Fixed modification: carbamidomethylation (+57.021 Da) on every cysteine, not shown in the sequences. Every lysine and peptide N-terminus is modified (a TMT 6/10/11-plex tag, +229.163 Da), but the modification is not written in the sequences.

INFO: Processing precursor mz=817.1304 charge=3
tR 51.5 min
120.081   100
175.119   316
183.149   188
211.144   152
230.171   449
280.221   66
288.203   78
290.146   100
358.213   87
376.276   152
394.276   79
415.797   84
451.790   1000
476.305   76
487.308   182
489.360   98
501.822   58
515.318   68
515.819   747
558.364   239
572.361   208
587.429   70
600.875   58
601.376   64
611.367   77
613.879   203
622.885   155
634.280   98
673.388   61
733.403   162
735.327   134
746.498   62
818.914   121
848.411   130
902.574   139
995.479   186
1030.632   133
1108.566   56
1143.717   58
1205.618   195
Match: KLSDAGITPLFLTSQEDR 0.99
PTMs: only the fixed ones | Molecular formula: C103[13C]8H183N25[15N]2O34 | Intensity explained: 77% | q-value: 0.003 | Precursor neutral mass: 2448.369 Da | Peptide ends: one end was not made by the enzyme
Assignments: b4++ = 451.79, b6++ = 515.82, cleaved tag = 230.17, y1 = 175.12, b7++ = 572.36, b8-H2O++ = 613.88, y10 = 1205.62, PL-CO internal = 183.15, y8 = 995.48, b5++ = 487.31, b8++ = 622.89, PL internal = 211.14, b4 = 902.57, y6 = 735.33, b6 = 1030.63, y7 = 848.41, immonium F = 120.08, y2 = 290.15, y5 = 634.28, PLF internal = 358.21, b3++ = 394.28, b1 = 587.43, b7 = 1143.72, y9 = 1108.57

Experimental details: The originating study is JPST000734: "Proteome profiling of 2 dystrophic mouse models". Organism: Mus musculus. Recorded for this sample: strain: C57BL/6 background; material: tibialis anterior muscle; health: mixed: healthy and Duchenne muscular dystrophy models; time: 80 weeks of age; multiplexed genotypes: wild type, mdx, mdx52 (3 mice each); fraction: IEF fraction 53. The protease used was trypsin. Run on Q Exactive, fragmented with HCD.